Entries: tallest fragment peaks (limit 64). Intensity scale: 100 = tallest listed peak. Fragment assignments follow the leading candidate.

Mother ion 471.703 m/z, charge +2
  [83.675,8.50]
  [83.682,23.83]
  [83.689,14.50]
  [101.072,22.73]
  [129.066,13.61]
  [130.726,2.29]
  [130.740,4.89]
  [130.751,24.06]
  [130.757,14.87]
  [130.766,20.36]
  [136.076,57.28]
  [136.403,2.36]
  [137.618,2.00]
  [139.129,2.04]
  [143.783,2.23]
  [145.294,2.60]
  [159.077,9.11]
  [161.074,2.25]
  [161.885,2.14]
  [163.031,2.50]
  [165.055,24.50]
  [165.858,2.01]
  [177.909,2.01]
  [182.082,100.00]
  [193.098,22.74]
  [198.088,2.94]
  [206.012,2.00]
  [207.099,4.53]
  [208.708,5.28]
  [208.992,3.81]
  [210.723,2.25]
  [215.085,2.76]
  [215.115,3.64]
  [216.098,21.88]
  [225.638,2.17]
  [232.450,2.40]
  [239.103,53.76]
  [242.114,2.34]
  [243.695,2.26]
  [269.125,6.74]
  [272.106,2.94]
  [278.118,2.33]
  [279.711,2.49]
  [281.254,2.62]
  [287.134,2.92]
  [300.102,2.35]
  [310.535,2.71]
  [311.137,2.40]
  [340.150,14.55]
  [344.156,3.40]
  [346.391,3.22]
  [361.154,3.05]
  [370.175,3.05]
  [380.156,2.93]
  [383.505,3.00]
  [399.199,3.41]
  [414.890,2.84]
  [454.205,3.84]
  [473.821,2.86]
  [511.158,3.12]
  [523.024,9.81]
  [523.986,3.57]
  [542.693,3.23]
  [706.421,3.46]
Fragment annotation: 182.082 y1; 239.103 y2; 340.150 y3; 129.066 b2; 216.098 b3; 344.156 b4; 198.088 b3-H2O; 454.205 b6-H2O; 101.072 a2; 159.077 AS internal; 269.125 ASQ-H2O internal; 287.134 ASQ internal; 361.154 AGMT internal; 136.076 imm Y
Proposed peptide: GASQAGMTGY
Est. probability: 99%
Competing matches: none
Chemical formula: C38H59N11O15S
Theoretical neutral mass: 941.3913 Da
Matched intensity: 53%
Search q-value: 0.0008
Measured neutral mass: 941.391 Da

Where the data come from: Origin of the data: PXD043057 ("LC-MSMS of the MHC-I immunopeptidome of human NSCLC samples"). The sample was sourced from Homo sapiens. No protease digestion was performed before the peptides were measured. The spectra were recorded on orbitrap.